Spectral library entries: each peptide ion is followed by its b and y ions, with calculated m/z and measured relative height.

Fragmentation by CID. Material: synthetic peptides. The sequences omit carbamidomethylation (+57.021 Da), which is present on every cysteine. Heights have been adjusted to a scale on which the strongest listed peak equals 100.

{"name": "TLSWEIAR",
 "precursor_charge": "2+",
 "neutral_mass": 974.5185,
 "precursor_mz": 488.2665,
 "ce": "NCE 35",
 "mz_values": [175.119,215.139,246.156,302.171,359.240,381.201,617.293,674.362,730.377,761.394,801.414],
 "intensity_values": [2,27,4,5,6,6,2,13,1,100,1],
 "assignment": ["y1","b2","y2","b3","y3","y6(2+)","b5","y5","b6","y6","b7"]}

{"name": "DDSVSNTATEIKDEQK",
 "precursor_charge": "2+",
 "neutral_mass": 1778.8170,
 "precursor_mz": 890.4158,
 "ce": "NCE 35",
 "mz_values": [275.171,318.093,404.214,417.162,504.194,519.241,581.801,618.237,638.823,647.336,682.339,688.812,719.284,731.873,753.334,760.420,775.389,790.321,817.363,832.902,990.510,1020.412,1061.547,1133.496,1162.595,1261.591,1276.638,1363.670,1376.618,1462.738,1505.660,1633.719],
 "intensity_values": [4,6,6,1,2,27,3,1,6,35,40,1,7,14,2,38,100,5,3,59,49,5,45,8,33,2,20,43,25,1,24,10],
 "assignment": ["y2","b3","y3","b4","b5","y4","y10(2+)","b6","y11(2+)","y5","y12(2+)","b13(2+)","b7","y13(2+)","b14(2+)","y6","y14(2+)","b8","b15(2+)","y15(2+)","y8","b10","y9","b11","y10","b12","y11","y12","b13","y13","b14","b15"]}

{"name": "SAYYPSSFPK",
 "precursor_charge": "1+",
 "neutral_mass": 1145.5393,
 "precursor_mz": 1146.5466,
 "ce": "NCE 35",
 "mz_values": [391.234,478.266,485.203,565.298,582.256,662.351,669.288,756.320,825.414,903.388,988.477,1059.515],
 "intensity_values": [11,7,4,3,8,100,3,4,27,23,18,2],
 "assignment": ["y3","y4","b4","y5","b5","y6","b6","b7","y7","b8","y8","y9"]}

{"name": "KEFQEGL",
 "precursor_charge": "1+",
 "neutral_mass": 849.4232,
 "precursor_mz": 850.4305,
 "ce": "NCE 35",
 "mz_values": [258.145,318.166,405.213,446.225,533.272,593.293,662.314,719.336,722.336],
 "intensity_values": [10,6,41,11,21,35,100,37,8],
 "assignment": ["b2","y3","b3","y4","b4","y5","b5","b6","y6"]}

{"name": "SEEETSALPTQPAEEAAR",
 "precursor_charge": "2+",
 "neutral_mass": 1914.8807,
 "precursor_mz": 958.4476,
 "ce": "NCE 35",
 "mz_values": [734.284,743.368,785.889,847.368,850.410,871.427,972.474,1045.468,1069.527,1173.527,1182.611,1253.648,1340.680,1341.617],
 "intensity_values": [7,20,1,32,2,3,2,1,100,8,16,3,2,2],
 "assignment": ["b7","y7","y15(2+)","b8","y16(2+)","y8","y9","b10","y10","b11","y11","y12","y13","b13"]}